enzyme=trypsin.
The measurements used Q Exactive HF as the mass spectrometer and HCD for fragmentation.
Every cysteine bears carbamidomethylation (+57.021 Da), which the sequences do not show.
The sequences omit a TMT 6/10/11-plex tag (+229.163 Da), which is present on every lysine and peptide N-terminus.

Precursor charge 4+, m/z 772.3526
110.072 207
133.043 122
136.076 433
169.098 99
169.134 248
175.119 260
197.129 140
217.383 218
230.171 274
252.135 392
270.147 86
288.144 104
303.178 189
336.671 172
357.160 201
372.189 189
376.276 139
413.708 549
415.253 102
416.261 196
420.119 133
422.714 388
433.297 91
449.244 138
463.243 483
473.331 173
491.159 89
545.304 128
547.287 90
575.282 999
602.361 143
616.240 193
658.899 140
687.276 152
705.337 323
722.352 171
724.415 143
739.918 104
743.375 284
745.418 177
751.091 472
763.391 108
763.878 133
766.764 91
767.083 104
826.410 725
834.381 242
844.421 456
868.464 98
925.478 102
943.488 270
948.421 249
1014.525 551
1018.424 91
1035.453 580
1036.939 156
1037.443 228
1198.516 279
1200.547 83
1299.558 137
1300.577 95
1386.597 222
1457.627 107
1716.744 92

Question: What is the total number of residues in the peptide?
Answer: The peptide is 26 residues long.

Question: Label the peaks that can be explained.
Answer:
175.119,y1 +R
303.178,y2 +Q
416.261,y3 +L
545.304,y4 +E
705.337,y5 +C
834.381,y6 +E
948.421,y7 +N
1035.453,y8 +S
1198.516,y9 +Y
1299.558,y10 +T
1386.597,y11 +S
1457.627,y12 +A
1036.939,y18++
415.253,b2 +NA
575.282,b3 +C
743.375,b5 +PA
844.421,b6 +T
943.488,b7 +V
1014.525,b8 +A
1018.424,y8-NH3
826.410,b6-H2O
925.478,b7-H2O
547.287,a3
169.098,PA internal
169.134,PV-CO internal
197.129,PV internal
252.135,PAT-H2O internal
270.147,PAT internal
357.160,PVC internal
420.119,CGSD internal
491.159,SNEC internal
616.240,PVCGSD internal
133.043,imm. C(cam)
136.076,imm. Y
230.171,cleaved tag
1037.443,y18++ isotope

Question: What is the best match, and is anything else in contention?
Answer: NACPATVAPVCGSDASTYSNECELQR
Certainty: 0.99

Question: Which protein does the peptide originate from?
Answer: Agrin (Agrn, P25304), residues 95 to 120.

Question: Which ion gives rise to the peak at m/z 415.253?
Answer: The ion b2 accounts for m/z 415.253: the first 2 residues (NA), charge 1+.

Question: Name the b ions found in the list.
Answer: b2, b3, b5, b6, b7 and b8.